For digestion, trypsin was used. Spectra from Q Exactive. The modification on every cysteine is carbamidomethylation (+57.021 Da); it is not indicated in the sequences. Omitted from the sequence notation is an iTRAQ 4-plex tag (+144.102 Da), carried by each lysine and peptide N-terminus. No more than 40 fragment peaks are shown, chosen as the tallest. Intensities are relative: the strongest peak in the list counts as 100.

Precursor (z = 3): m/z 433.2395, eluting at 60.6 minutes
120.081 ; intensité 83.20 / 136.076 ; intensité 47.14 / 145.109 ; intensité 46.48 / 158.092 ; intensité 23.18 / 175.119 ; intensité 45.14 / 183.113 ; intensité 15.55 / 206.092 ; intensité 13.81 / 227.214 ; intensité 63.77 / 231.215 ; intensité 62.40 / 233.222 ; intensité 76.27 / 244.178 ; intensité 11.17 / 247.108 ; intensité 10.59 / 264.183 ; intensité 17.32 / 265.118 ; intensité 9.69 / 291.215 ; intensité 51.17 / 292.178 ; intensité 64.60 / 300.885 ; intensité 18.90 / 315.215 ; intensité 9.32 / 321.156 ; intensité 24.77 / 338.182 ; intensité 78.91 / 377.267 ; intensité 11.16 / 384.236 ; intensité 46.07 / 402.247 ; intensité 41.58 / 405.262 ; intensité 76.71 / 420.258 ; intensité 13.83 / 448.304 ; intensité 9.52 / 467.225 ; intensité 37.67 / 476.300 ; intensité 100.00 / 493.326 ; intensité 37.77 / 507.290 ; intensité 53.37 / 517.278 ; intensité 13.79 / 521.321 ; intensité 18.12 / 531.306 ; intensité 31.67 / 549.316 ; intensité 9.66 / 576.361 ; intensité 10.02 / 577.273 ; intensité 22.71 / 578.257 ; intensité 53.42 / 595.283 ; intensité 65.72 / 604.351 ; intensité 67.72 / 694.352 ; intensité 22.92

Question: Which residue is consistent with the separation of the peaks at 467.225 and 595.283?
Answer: The two peaks differ by 128.058; this matches glutamine (Q), residue mass 128.059.

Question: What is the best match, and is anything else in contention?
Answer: FLAQVQEYR
Conf.: 99%

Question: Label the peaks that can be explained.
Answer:
* 120.081 = imm F
* 136.076 = imm Y
* 145.109 = tag ion
* 158.092 = y1-NH3+
* 175.119 = y1+
* 264.183 = a1+
* 292.178 = b1+
* 321.156 = y2-NH3+
* 338.182 = y2+
* 377.267 = a2+
* 405.262 = b2+
* 448.304 = a3+
* 467.225 = y3+
* 476.300 = b3+
* 577.273 = y4-H2O+
* 578.257 = y4-NH3+
* 595.283 = y4+
* 694.352 = y5+

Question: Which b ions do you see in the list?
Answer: b1, b2 and b3.

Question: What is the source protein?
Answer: ATP synthase gamma chain (atpG, Q5F4Z1), residues 100 to 108.

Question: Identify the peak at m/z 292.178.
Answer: m/z 292.178 represents b1+, namely the first residue (F), charge 1+.

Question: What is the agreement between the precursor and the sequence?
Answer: Compared with the calculated m/z (433.2389), the error amounts to +1.4 ppm.